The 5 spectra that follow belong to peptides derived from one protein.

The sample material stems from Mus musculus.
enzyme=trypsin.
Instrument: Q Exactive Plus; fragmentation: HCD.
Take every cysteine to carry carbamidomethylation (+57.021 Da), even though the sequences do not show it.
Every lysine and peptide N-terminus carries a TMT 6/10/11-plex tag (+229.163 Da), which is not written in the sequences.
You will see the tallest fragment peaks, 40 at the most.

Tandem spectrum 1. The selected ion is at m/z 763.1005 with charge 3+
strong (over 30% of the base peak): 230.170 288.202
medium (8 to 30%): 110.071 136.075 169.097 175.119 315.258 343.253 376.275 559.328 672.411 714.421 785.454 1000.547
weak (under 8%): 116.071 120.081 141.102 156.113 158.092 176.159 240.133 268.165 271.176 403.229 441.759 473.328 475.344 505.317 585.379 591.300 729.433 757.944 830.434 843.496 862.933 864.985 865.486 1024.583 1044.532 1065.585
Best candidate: ITDIIGKEEGLGAEN(+0.98)LR
Match confidence: confident, 99%
Competing matches: none close
Fragment matches:
- 175.119: y1
- 288.202: y2
- 403.229: y3
- 830.434: y8
- 864.985: y14++
- 343.253: b1
- 559.328: b3
- 672.411: b4
- 729.433: b9++
- 757.944: b10++
- 1000.547: b15++
- 158.092: y1-NH3
- 271.176: y2-NH3
- 315.258: a1
- 230.170: intact tag
- 865.486: y14++ 13C

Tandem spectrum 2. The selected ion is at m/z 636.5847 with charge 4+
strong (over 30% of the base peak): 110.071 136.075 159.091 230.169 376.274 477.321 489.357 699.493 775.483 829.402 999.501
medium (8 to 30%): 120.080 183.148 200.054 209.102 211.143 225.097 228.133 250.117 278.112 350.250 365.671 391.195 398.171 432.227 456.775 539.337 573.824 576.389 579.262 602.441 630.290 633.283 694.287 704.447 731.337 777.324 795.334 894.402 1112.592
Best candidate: SDM(+15.99)N(+0.98)TVLNYIFSHAQVTK
Match confidence: confident, 99%
Competing matches: none close
Fragment matches:
- 376.274: y1
- 477.321: y2
- 576.389: y3
- 704.447: y4
- 775.483: y5
- 456.775: y6++
- 573.824: y8++
- 432.227: b2
- 579.262: b3
- 694.287: b4
- 795.334: b5
- 894.402: b6
- 630.290: b4-CH4SO
- 731.337: b5-CH4SO
- 777.324: b5-H2O
- 209.102: int. HA
- 225.097: int. SH
- 228.133: int. LN
- 250.117: int. NY-CO
- 278.112: int. NY
- 391.195: int. LNY
- 110.071: imm(H)
- 120.080: imm(F)
- 136.075: imm(Y)
- 230.169: intact tag

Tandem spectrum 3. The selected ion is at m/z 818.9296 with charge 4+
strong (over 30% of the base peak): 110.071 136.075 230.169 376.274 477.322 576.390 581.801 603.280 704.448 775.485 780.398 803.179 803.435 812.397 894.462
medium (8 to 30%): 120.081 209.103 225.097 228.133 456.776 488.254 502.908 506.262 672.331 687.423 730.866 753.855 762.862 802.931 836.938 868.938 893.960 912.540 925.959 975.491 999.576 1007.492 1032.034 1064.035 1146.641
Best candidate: EEN(+0.98)KSDM(+15.99)NTVLNYIFSHAQVTK
Match confidence: confident, 98%
Competing matches: none close
Fragment matches:
- 376.274: y1
- 477.322: y2
- 576.390: y3
- 704.448: y4
- 775.485: y5
- 912.540: y6
- 456.776: y6++
- 999.576: y7
- 1146.641: y8
- 488.254: b2
- 603.280: b3
- 581.801: b6++
- 762.862: b9++
- 812.397: b10++
- 868.938: b11++
- 925.959: b12++
- 1007.492: b13++
- 1064.035: b14++
- 687.423: y4-NH3
- 753.855: b9-H2O++
- 802.931: precursor-CH4SO++++
- 209.103: int. HA
- 225.097: int. SH
- 228.133: int. LN
- 110.071: imm(H)
- 120.081: imm(F)
- 136.075: imm(Y)
- 230.169: intact tag
- 803.179: precursor-CH4SO++++ 13C
- 803.435: precursor-CH4SO++++ 13C2

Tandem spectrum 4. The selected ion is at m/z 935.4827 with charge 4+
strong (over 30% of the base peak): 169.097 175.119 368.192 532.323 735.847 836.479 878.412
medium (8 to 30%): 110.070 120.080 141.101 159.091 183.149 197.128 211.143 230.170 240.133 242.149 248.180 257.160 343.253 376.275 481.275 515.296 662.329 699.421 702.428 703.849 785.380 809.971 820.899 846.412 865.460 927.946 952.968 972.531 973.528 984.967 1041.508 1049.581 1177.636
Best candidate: LQVEHPCTEM(+15.99)VADVNLPAAQLQIAM(+31.99)GIPLFR
Match confidence: fairly confident, 90%
Competing matches: none close
Fragment matches:
- 175.119: y1
- 532.323: y4
- 702.428: y6
- 865.460: y7
- 1049.581: y9
- 1177.636: y10
- 343.253: b1
- 699.421: b4
- 836.479: b5
- 662.329: b9++
- 735.847: b10++
- 785.380: b11++
- 820.899: b12++
- 878.412: b13++
- 927.946: b14++
- 984.967: b15++
- 1041.508: b16++
- 515.296: y4-NH3
- 141.101: int. PA-CO
- 169.097: int. PA
- 183.149: int. LP-CO
- 211.143: int. LP
- 240.133: int. PAA
- 242.149: int. QL
- 368.192: int. PAAQ
- 481.275: int. PAAQL
- 110.070: imm(H)
- 120.080: imm(F)
- 230.170: intact tag

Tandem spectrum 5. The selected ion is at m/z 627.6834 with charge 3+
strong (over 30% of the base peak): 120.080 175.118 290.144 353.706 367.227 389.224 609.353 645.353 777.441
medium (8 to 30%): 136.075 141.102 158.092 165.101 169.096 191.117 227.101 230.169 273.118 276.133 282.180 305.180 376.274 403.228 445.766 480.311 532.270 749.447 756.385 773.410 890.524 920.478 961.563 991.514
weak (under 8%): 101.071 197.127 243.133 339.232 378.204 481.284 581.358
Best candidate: HLEPALAFQLELN(+0.98)R
Match confidence: confident, 99%
Competing matches: none close
Fragment matches:
- 175.118: y1
- 290.144: y2
- 403.228: y3
- 532.270: y4
- 645.353: y5
- 773.410: y6
- 920.478: y7
- 991.514: y8
- 367.227: b1
- 480.311: b2
- 609.353: b3
- 305.180: b3++
- 353.706: b4++
- 777.441: b5
- 389.224: b5++
- 890.524: b6
- 445.766: b6++
- 961.563: b7
- 481.284: b7++
- 158.092: y1-NH3
- 273.118: y2-NH3
- 756.385: y6-NH3
- 378.204: y6-H2O++
- 339.232: a1
- 581.358: a3
- 749.447: a5
- 141.102: int. PA-CO
- 169.096: int. PA
- 227.101: int. EP
- 243.133: int. LE
- 276.133: int. FQ
- 282.180: int. PAL
- 101.071: imm(Q)
- 120.080: imm(F)
- 230.169: intact tag

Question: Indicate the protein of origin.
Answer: Acetyl-CoA carboxylase 1 (Acaca, Q5SWU9).